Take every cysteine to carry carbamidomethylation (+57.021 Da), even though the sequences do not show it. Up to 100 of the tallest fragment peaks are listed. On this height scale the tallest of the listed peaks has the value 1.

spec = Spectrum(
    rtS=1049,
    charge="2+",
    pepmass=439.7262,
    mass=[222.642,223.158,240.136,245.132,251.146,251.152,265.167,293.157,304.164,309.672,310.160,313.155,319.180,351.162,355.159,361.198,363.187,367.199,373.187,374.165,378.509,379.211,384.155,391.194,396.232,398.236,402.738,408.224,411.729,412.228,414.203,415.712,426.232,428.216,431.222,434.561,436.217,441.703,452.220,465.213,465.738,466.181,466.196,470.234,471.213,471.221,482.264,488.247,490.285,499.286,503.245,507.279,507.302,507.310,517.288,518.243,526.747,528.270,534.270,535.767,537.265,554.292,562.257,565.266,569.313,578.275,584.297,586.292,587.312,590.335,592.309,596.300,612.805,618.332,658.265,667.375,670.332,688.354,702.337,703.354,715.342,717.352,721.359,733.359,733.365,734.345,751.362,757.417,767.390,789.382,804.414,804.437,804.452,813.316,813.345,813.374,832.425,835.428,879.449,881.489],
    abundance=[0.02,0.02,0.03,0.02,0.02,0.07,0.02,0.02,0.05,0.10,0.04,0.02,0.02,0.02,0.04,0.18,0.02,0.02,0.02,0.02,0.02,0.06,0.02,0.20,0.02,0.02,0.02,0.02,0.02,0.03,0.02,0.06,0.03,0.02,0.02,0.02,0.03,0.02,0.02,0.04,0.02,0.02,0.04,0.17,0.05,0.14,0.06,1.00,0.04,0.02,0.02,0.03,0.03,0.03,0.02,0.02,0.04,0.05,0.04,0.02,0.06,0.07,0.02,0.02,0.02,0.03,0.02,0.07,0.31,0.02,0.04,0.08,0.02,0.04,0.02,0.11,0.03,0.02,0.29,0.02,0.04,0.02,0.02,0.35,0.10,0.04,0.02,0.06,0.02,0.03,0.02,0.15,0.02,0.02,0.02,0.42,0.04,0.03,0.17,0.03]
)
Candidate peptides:
* LYNPSER (0.70)
Matched peaks:
* 304.16 = y2
* 373.19 = b3-H2O
* 374.17 = b3-NH3
* 391.19 = b3
* 470.23 = b4-H2O
* 471.22 = b4-NH3
* 488.25 = b4

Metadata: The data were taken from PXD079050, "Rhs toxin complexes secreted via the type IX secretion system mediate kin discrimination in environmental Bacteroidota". Sample source (organism): Chryseobacterium nematophagum. Sample conditions: material: culture supernatant (secreted proteins); time: overnight culture; extract: TCA precipitation. The protease here was trypsin. The peptides were measured on timsTOF HT.